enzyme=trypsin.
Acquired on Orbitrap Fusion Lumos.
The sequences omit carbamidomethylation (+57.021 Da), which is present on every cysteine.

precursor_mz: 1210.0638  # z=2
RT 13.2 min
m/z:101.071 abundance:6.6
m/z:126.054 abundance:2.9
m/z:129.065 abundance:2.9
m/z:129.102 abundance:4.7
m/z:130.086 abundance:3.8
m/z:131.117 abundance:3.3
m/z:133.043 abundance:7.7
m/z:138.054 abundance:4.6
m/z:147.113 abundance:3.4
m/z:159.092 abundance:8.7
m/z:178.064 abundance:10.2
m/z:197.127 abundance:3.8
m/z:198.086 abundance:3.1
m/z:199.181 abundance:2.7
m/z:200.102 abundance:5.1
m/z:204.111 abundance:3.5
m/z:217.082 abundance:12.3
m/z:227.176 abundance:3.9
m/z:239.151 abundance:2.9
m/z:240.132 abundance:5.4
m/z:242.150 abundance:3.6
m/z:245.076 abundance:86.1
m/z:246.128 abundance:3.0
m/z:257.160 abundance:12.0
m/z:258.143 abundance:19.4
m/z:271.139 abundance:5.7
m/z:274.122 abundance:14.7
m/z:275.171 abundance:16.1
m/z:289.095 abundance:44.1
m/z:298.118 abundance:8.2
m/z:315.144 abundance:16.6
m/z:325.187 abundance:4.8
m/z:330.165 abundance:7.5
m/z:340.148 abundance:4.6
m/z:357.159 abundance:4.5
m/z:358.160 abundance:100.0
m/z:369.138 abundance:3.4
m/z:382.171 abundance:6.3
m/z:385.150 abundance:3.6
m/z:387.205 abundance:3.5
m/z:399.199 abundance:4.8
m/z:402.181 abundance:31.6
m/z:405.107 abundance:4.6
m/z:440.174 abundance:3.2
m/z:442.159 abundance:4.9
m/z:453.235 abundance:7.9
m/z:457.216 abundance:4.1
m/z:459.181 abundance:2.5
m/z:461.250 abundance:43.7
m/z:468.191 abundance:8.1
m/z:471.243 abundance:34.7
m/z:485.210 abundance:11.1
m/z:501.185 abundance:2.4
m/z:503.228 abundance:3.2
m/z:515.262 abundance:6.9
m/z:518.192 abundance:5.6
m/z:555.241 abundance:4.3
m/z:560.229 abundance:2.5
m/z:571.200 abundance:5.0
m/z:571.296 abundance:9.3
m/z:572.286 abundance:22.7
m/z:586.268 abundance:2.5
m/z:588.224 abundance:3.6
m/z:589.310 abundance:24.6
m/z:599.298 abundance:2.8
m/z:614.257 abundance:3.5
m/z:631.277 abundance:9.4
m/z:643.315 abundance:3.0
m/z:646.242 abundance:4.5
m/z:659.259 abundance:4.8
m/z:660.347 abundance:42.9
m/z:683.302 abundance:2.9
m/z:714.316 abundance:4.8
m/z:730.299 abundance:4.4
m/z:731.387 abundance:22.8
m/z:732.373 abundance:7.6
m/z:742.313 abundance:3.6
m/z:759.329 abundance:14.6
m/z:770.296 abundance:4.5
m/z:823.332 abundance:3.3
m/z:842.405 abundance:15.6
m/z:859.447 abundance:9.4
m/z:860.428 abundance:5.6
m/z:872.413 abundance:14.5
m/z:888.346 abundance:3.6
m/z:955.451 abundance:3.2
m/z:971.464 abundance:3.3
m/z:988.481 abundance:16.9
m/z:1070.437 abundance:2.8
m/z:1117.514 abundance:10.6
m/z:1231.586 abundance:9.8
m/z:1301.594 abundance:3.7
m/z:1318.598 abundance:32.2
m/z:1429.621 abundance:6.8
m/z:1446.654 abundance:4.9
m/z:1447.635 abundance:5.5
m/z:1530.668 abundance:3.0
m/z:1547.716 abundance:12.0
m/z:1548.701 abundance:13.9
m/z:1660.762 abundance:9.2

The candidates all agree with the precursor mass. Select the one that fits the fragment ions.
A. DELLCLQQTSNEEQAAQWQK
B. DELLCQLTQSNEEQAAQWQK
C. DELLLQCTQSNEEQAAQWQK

B, sequence DELLCQLTQSNEEQAAQWQK. Compare the matched b and y ions: 17 for A, 20 for B and 17 for C.

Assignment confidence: firm
Fragment annotation:
101.071	imm(Q)
129.102	y1-H2O
130.086	y1-NH3
133.043	imm(C(cam))
147.113	y1
159.092	imm(W)
199.181	int LL-CO
200.102	int QA
217.082	a2
227.176	int LL
242.150	int QL
245.076	b2
246.128	int LC-CO
257.160	y2-H2O
258.143	y2-NH3
271.139	int QAA
274.122	int LC
275.171	y2
289.095	int CQ
315.144	int QW
330.165	a3
340.148	b3-H2O
358.160	b3
387.205	int LLC
399.199	int QAAQ
402.181	int LCQ
453.235	b4-H2O
457.216	int AAQW
459.181	int QSNE
461.250	y3
471.243	b4
503.228	int CQLT
515.262	int LLCQ
571.296	y4-H2O
572.286	y4-NH3
589.310	y4
631.277	b5
643.315	y5-NH3
660.347	y5
731.387	y6
742.313	b6-NH3
759.329	b6
842.405	y7-NH3
859.447	y7
872.413	b7
955.451	b8-H2O
971.464	y8-NH3
988.481	y8
1117.514	y9
1231.586	y10
1301.594	y11-NH3
1318.598	y11
1429.621	y12-NH3
1446.654	y12
1530.668	y13-NH3
1547.716	y13
1660.762	y14